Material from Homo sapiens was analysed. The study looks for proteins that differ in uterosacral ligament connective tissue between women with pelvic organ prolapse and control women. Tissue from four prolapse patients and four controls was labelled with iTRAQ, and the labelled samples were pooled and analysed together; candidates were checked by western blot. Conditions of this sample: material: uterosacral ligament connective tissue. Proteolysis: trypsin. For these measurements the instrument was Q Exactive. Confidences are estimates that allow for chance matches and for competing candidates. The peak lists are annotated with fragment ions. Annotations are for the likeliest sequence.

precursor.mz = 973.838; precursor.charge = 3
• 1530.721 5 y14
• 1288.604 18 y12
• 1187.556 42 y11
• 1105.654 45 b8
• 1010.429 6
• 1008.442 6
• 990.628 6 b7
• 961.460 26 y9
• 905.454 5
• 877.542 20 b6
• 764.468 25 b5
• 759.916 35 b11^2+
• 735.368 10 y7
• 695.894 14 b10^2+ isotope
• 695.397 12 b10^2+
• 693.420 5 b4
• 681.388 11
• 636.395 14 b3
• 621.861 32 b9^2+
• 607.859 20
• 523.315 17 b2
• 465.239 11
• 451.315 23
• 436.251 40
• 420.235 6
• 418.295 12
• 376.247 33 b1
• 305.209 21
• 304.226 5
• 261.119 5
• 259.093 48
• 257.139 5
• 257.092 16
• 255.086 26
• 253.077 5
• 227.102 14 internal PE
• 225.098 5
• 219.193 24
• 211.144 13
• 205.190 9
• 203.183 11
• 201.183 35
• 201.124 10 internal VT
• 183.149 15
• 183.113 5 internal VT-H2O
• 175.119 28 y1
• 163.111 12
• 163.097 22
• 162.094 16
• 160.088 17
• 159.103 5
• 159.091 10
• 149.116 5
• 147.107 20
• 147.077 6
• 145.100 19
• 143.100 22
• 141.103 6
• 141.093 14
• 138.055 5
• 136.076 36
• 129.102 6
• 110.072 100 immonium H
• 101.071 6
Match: [+304.2054]-AFLGALLDHFEITPEPETSVTGDR (prob. 99%)
Formula: C124[13C]7H203N32[15N]O42; Monoisotopic mass: 2918.4969 Da; Bonds covered: 16 of 23; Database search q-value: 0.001; Protein: Collagen alpha-6(VI) chain (COL6A6, A6NMZ7); Taxon: Homo sapiens; Order taken from the database: P14-E15, P16-E17, T18-D23